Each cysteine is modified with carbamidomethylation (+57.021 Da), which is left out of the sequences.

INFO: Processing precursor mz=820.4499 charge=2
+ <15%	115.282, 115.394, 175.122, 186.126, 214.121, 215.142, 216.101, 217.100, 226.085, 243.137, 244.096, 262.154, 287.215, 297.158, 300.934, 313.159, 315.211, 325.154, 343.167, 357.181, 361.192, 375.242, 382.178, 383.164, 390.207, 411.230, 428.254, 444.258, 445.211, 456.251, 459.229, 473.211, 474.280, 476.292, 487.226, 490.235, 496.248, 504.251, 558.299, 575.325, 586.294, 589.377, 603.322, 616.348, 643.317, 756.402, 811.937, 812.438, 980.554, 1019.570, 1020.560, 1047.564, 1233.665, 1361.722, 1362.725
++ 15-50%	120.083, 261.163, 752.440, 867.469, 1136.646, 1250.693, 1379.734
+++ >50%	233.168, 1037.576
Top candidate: FLENVGLDYLTLSR
Match probability: 99%
Other possibilities: none
Chemical formula: C75H118N18O23 | Mass error: +14.3 ppm | Bonds covered: 12 of 13 | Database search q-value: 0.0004 | Source protein: UvrABC system protein A (uvrA, A0A2R7ZYT8) | Position in protein: 469-482 | Species: Carnobacterium divergens
Assigned peaks: 1037.576 = y9; 233.168 = a2; 120.083 = imm F; 261.163 = b2; 867.469 = y7; 752.440 = y6; 1250.693 = y11; 1136.646 = y10; 1379.734 = y12; 980.554 = y8; 504.251 = b4; 244.096 = int(EN); 603.322 = b5; 476.292 = y4; 390.207 = b3; 262.154 = y2; 575.325 = a5; 589.377 = y5; 357.181 = int(LEN); 175.122 = y1; 375.242 = y3; 343.167 = int(ENV); 186.126 = int(NV-28); 226.085 = int(EN-18); 586.294 = b5-17; 487.226 = b4-17; 325.154 = int(ENV-18); 214.121 = int(NV); 243.137 = int(LE); 1362.725 = b12-17 13C; 456.251 = int(LENV); 643.317 = b6-17; 1233.665 = y11-17; 1361.722 = b12-17; 216.101 = int(EN-28); 1019.570 = y9-18; 812.438 = parent-17(2+) 13C; 756.402 = b7-17; 215.142 = int(LT); 811.937 = parent-17(2+)

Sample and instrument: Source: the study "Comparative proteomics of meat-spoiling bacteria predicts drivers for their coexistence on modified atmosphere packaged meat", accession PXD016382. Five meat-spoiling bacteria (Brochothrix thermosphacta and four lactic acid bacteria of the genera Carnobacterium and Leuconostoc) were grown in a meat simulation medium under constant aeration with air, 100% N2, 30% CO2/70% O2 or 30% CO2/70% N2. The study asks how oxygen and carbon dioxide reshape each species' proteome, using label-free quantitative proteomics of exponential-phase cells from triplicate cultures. Sample details: material: bacterial cells; medium: meat simulation medium; time: exponential growth phase. Cleaved with trypsin. Instrument used: Q Exactive HF-X. Fragmentation used: HCD.